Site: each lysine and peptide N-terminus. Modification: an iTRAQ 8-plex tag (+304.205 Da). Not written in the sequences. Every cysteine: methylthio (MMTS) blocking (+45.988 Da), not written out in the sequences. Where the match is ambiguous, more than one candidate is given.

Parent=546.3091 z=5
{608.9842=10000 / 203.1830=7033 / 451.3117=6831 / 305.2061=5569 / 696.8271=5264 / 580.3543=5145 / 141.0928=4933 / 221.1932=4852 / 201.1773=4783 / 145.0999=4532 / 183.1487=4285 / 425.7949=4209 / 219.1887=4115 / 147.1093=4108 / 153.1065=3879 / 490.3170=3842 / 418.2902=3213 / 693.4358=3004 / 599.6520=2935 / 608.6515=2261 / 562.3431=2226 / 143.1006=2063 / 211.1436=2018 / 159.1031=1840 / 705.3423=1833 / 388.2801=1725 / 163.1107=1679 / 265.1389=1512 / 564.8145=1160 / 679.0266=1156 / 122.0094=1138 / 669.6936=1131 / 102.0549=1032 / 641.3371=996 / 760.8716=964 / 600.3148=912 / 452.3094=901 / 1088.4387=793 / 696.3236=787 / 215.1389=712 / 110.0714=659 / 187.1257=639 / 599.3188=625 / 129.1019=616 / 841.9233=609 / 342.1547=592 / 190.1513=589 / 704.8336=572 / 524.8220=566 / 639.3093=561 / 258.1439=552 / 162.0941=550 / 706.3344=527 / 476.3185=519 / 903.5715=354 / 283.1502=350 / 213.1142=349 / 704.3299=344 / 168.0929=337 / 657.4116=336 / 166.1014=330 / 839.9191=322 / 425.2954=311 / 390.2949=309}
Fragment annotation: 451.3117 [y1 +K], 580.3543 [y2 +E], 693.4358 [y3 +L], 903.5715 [y5 +PL], 418.2902 [b1 +L], 425.7949 [b2 2+ +K], 490.3170 [b3 2+ +E], 564.8145 [b4 2+ +C], 639.3093 [b5 2+ +C], 696.8271 [b6 2+ +D], 608.9842 [b7 3+ +K], 641.3371 [b8 3+ +P], 679.0266 [b9 3+ +L], 562.3431 [y2-H2O], 390.2949 [a1], 102.0549 [imm E], 305.2061 [cleaved tag]
Leading candidate: LKECCDKPLLEK (0.99)
Modified residues: only the fixed ones; Formula: C91[13C]28H207N27[15N]4O31S4; Theoretical neutral mass: 2726.5278 Da; Precursor error: -6.8 ppm; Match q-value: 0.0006; Source protein: Albumin (ALB, P02769); Location: 298-309; Order not fixed by the main ion series: none

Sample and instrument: Sampled organism(s): Trichinella pseudospiralis. Conditions of this sample: material: excretory-secretory products of muscle larvae; time: muscle larva stage; isolates mixed: USA, Australia, Russia (2 channels each). Proteins were subjected to digestion with trypsin. Spectrometer: Q Exactive.